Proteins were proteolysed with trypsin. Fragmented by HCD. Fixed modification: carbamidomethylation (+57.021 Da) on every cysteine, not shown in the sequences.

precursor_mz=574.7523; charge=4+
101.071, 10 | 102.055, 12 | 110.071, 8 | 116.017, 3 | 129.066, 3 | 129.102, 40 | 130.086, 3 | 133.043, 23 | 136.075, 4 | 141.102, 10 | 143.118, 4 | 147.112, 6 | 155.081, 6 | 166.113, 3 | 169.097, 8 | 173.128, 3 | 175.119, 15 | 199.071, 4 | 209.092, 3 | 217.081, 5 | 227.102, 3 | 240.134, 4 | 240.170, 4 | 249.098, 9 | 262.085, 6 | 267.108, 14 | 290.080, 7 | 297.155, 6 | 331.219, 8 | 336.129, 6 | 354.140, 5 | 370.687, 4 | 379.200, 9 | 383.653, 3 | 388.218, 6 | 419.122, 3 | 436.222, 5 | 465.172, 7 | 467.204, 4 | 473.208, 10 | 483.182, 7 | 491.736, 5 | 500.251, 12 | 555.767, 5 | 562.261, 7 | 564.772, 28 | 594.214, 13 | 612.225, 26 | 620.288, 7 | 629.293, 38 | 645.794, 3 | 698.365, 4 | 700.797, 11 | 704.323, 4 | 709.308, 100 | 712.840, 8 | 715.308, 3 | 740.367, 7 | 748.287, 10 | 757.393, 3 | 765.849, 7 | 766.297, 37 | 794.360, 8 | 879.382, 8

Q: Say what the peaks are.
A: y1 (175.119); y2 (331.219); y2^2 (166.113); y6 (757.393); y6^2 (379.200); y7^2 (436.222); y8^2 (500.251); y9^2 (564.772); y10^2 (629.293); y11^2 (709.308); y11^3 (473.208); y12^2 (765.849); y13^2 (794.360); y14^3 (562.261); b2 (267.108); b3 (354.140); b4 (483.182); b5 (612.225); b7 (766.297); b7^2 (383.653); b8 (879.382); y6-NH3 (740.367); y6-NH3^2 (370.687); y8-NH3^2 (491.736); y9-H2O^2 (555.767); y10-H2O^2 (620.288); y11-NH3^2 (700.797); b2-H2O (249.098); b3-H2O (336.129); b4-H2O (465.172); b5-H2O (594.214); b7-H2O (748.287); a1 (102.055); internal-PG (155.081); internal-SE-H2O (199.071); internal-EP-H2O (209.092); internal-SE (217.081); internal-EP (227.102); internal-CE-CO (262.085); internal-CE (290.080); internal-CEE (419.122); imm. Q (101.071); imm. H (110.071); imm. C(cam) (133.043)

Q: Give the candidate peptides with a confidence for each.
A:
1. EHSEEPGICEEQNPEAERR (confidence 0.99)

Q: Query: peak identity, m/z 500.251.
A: Assignment for m/z 500.251: y8^2, i.e. the last 8 residues (QNPEAERR), charge 2+.

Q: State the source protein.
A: Capping protein-inhibiting regulator of actin dynamics (CRACD, Q6ZU35), residues 443 to 461.

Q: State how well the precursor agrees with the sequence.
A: We calculate m/z 574.7528, so the error is -0.9 ppm.

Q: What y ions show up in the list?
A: y1, y2, y6, y7, y8, y9, y10, y11, y12, y13 and y14.